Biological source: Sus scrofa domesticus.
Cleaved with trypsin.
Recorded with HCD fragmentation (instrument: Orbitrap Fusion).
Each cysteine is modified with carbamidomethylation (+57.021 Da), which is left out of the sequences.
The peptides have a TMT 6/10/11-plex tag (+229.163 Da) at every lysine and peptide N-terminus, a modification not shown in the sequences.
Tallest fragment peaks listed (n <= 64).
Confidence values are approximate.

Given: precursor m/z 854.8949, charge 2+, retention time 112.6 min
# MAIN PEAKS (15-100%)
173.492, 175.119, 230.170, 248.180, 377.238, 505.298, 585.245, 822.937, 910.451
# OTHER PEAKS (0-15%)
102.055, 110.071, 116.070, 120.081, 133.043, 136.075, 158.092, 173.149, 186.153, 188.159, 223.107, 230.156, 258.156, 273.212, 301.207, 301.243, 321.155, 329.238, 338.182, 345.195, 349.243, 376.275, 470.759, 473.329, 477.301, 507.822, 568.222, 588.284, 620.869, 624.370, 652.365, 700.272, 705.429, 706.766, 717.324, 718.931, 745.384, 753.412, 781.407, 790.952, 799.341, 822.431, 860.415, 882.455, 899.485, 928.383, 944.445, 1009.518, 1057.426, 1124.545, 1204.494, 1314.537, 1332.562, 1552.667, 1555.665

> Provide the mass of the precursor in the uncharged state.
1707.775 Da, from (m/z − 1.00728) × 2.

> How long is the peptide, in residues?
A total of 11 residues.

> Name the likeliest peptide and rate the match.
FQFEEVDCSYR
Conf.: firm
Also possible: n/a

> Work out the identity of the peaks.
y1 175.12
y2 338.18
y4 585.25
y5 700.27
y6 799.34
y7 928.38
y8 1057.43
y9 1204.49
y10 1332.56
b1 377.24
b2 505.30
b3 652.37
b4 781.41
b5 910.45
b6 1009.52
b7 1124.55
y1-NH3 158.09
y2-NH3 321.16
y4-NH3 568.22
y10-H2O 1314.54
a1 349.24
a2 477.30
a3 624.37
a4 753.41
a5 882.46
immonium E 102.06
immonium F 120.08
immonium C(cam) 133.04
immonium Y 136.08
cleaved tag 230.17

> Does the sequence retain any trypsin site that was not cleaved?
Zero.

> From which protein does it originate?
Ig-like domain-containing protein (A0A8D2BNP2), residues 4199 to 4209; it is shared, with other genes numbering 19.